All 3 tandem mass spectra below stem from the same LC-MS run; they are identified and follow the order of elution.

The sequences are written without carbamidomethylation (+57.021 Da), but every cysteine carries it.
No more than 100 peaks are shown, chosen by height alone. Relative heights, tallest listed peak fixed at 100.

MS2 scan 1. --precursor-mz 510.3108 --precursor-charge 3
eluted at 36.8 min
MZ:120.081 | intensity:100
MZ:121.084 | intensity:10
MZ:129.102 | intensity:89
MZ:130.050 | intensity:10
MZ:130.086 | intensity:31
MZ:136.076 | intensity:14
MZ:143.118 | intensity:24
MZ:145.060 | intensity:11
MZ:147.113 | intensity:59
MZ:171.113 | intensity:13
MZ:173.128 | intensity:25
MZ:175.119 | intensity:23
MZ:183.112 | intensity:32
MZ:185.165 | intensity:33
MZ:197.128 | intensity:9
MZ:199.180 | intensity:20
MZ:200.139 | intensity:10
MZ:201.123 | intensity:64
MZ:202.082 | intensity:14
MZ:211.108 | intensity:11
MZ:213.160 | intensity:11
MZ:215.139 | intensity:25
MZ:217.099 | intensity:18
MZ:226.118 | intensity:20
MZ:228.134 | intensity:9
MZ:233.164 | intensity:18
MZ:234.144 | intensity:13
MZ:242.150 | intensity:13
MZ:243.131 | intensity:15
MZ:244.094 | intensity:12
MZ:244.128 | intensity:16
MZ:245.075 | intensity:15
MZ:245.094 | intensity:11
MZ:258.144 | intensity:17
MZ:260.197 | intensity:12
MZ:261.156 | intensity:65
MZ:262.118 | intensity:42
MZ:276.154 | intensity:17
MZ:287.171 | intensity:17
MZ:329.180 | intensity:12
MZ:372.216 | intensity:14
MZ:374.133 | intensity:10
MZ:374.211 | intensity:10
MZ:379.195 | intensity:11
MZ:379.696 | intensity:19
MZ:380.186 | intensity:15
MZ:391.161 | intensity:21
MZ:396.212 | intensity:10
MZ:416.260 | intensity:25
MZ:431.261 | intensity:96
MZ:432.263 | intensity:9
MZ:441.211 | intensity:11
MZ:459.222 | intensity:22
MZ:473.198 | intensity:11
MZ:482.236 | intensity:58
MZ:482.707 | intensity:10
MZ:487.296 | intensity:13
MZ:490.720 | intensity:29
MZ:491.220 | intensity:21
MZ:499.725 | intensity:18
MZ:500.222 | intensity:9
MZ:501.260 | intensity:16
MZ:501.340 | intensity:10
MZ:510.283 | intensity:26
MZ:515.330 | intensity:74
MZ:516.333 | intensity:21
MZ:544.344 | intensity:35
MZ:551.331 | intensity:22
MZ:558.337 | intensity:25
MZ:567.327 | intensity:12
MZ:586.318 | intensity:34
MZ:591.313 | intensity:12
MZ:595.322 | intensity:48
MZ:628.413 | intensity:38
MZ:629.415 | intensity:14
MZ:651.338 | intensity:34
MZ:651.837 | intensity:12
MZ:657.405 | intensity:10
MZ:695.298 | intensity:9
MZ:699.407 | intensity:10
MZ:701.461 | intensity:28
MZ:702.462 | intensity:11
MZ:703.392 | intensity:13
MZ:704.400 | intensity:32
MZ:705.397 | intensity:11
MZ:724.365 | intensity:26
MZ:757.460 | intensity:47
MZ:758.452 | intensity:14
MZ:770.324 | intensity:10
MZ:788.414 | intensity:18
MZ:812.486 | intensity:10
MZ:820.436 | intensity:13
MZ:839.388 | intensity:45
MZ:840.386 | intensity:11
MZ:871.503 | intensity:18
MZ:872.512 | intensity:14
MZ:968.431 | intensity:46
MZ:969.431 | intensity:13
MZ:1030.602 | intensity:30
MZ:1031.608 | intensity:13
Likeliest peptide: LKGSAELQSIQLIK selected as M+1
Assignment confidence: high
Formula: C68H122N18O21; Explained intensity: 13%
Matched peaks:
| m/z | ion |
|---|---|
| 129.102 | y(1)-H2O |
| 130.086 | y(1)-NH3 |
| 147.113 | y(1) |
| 260.197 | y(2) |
| 501.340 | y(4) |
| 586.318 | b(6) |
| 699.407 | b(7) |
| 701.461 | y(6) |
| 702.462 | y(6)+i |
| 812.486 | y(7)-NH3 |

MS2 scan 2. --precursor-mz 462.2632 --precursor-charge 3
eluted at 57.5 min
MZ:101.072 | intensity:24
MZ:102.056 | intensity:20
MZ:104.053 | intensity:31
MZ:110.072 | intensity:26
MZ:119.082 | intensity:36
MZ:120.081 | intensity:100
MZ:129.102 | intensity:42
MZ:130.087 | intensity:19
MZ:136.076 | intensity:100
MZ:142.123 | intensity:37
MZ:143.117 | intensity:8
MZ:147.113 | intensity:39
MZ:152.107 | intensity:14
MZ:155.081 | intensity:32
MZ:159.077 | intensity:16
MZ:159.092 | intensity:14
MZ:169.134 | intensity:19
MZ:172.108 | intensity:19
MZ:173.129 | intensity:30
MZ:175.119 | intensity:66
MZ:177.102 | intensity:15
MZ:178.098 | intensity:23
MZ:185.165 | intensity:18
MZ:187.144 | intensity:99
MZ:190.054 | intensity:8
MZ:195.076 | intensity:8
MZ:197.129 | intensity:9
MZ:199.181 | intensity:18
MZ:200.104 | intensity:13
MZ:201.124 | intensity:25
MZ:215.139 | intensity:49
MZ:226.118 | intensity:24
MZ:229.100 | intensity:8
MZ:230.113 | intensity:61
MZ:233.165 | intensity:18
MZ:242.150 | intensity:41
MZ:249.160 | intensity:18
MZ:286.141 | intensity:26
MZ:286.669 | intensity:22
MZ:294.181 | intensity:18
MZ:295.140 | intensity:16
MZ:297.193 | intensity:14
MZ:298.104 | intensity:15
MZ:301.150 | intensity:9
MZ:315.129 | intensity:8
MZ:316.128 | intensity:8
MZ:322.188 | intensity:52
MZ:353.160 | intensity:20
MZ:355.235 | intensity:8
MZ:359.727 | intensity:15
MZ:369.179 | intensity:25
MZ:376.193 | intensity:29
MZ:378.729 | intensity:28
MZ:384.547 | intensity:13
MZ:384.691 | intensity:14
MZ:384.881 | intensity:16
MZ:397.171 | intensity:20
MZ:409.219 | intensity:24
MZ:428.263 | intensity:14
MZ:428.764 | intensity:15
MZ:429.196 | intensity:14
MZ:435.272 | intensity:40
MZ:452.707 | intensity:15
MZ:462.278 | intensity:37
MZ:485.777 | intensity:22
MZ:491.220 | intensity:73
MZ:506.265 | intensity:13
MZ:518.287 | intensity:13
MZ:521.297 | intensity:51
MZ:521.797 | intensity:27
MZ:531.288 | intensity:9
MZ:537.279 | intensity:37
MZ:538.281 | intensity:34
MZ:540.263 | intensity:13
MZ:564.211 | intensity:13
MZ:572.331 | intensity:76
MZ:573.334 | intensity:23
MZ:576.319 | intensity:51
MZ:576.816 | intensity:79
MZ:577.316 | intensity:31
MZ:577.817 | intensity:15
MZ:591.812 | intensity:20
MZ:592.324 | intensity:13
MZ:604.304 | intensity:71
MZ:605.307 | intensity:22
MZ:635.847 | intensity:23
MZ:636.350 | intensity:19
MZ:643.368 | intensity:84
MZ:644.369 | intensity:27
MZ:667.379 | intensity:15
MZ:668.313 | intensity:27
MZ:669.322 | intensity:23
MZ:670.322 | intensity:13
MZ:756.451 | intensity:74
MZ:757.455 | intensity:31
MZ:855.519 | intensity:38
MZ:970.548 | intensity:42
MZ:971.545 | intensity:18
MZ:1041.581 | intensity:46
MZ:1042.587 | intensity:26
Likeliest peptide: LQIPGASLLDNSR selected as M+1
Assignment confidence: high
Formula: C59H102N18O20; Explained intensity: 14%
Matched peaks:
| m/z | ion |
|---|---|
| 101.072 | Imm-Q |
| 175.119 | y(1) |
| 242.150 | b(2) |
| 355.235 | b(3) |
| 376.193 | y(3) |
| 491.220 | y(4) |
| 506.265 | y(10)-H2O(2+) |
| 604.304 | y(5) |
| 605.307 | y(5)+i |
| 635.847 | y(12)(2+) |
| 636.350 | y(12)(2+)+i |
| 667.379 | b(7) |

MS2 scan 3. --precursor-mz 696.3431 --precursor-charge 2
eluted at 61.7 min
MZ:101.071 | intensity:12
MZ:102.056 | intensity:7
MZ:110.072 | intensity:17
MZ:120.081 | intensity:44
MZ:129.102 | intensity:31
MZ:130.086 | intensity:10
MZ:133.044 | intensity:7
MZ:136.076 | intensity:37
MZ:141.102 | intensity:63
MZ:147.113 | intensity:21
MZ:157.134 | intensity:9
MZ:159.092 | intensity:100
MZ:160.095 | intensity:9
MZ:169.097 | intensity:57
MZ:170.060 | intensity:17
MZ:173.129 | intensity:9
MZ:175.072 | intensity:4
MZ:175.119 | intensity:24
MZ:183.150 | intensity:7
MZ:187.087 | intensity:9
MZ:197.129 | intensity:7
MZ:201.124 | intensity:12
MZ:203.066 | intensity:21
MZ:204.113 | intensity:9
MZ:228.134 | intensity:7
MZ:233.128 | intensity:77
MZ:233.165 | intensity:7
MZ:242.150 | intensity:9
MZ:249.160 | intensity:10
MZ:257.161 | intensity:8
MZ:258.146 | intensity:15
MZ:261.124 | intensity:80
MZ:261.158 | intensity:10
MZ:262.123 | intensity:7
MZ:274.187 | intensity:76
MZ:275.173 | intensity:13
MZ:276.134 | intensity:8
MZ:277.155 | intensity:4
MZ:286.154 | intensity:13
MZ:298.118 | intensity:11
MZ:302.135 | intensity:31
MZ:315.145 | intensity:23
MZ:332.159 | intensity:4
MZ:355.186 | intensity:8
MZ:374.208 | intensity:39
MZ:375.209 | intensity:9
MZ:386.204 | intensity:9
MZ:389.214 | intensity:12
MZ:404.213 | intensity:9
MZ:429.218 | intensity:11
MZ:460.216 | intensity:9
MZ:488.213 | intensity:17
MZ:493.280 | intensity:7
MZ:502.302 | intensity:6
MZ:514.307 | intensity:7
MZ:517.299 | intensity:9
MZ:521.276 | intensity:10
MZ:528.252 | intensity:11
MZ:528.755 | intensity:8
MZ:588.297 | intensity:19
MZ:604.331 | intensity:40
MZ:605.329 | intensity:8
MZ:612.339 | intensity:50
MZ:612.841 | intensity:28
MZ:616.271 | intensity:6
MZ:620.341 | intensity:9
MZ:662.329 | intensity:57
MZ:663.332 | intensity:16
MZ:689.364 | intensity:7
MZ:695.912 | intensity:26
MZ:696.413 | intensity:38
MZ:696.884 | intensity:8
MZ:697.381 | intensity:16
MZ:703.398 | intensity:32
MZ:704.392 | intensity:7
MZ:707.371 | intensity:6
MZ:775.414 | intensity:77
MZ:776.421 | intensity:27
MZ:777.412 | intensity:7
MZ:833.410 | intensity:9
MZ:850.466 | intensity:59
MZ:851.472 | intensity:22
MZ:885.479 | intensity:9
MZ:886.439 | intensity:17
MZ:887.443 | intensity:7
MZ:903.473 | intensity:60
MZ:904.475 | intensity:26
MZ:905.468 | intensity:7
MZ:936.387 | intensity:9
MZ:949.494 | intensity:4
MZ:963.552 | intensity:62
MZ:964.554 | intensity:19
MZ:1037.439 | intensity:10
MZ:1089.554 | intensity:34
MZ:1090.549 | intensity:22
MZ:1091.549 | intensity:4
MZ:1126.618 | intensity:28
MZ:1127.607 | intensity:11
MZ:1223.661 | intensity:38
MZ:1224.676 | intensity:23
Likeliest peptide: SDVWQICLDVR selected as M+1
Assignment confidence: very high
Formula: C60H95N17O19S; Explained intensity: 33%
Matched peaks:
| m/z | ion |
|---|---|
| 101.071 | Imm-Q |
| 133.044 | Imm-C(cam) |
| 159.092 | Imm-W |
| 160.095 | Imm-W+i |
| 175.072 | a(2) |
| 175.119 | y(1) |
| 203.066 | b(2) |
| 257.161 | y(2)-NH3 |
| 274.187 | y(2) |
| 302.135 | b(3) |
| 389.214 | y(3) |
| 460.216 | a(4) |
| 488.213 | b(4) |
| 502.302 | y(4) |
| 616.271 | b(5) |
| 662.329 | y(5) |
| 663.332 | y(5)+i |
| 775.414 | y(6) |
| 776.421 | y(6)+i |
| 886.439 | y(7)-NH3 |
| 887.443 | y(7)-NH3+i |
| 903.473 | y(7) |
| 904.475 | y(7)+i |
| 1089.554 | y(8) |
| 1090.549 | y(8)+i |
| 1091.549 | y(8)+2i |

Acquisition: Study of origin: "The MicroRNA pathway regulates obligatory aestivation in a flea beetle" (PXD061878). The specimen is from Psylliodes chrysocephalus. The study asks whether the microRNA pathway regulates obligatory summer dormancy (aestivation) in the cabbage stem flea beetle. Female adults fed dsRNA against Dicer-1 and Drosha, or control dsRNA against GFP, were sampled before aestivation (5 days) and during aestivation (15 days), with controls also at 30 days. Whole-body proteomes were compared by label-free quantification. Sample details: material: whole body, adult females (pool of 4). Cleaved with trypsin. For these measurements the instrument was Q Exactive and fragmentation was done by HCD.